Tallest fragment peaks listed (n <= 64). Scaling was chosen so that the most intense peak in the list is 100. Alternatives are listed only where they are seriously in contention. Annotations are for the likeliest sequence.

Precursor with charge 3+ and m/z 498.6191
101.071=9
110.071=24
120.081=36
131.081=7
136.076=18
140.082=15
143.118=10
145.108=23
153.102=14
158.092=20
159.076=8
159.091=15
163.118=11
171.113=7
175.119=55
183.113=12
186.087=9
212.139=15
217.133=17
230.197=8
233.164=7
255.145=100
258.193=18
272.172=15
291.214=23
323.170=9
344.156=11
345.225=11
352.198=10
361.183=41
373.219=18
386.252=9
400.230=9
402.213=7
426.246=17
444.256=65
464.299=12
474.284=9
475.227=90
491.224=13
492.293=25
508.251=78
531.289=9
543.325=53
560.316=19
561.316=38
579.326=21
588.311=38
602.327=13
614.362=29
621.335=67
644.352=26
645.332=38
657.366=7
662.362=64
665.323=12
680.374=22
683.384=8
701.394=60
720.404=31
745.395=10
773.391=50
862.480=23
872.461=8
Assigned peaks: y2-NH3 = 255.15, y4 = 444.26, b5-H2O = 662.36, y7 = 701.39, y1 = 175.12, y5 = 543.33, b4-H2O = 561.32, immonium F = 120.08, y6 = 614.36, b3 = 492.29, b7-H2O = 862.48, cleaved tag = 145.11, b5 = 680.37, b4 = 579.33, y1-NH3 = 158.09, b1 = 258.19, y3 = 373.22, y4-H2O = 426.25, y2 = 272.17, a3 = 464.30, b2 = 345.23, int(AV-CO) = 143.12, b3-H2O = 474.28, y7-H2O = 683.38, int(SA) = 159.08, a1 = 230.20, int(AV) = 171.11, int(SA-CO) = 131.08
Rank 1: [iTRAQ4plex]-ISFSTLSAVATPR
Confidence: very strong, 99%
Other candidates: none in contention
Mods: an iTRAQ 4-plex tag on the N-terminus
Elemental formula: C64[13C]3H112N17[15N]O20
Theoretical neutral mass: 1492.8371 Da
Matched intensity: 50%
Taxon: Mus musculus
Measured neutral mass: 1492.835 Da
Residues the ladder does not order: none

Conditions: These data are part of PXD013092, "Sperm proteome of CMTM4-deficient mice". The sample derives from Mus musculus. For digestion, trypsin was used. The instrument in this experiment was Q Exactive.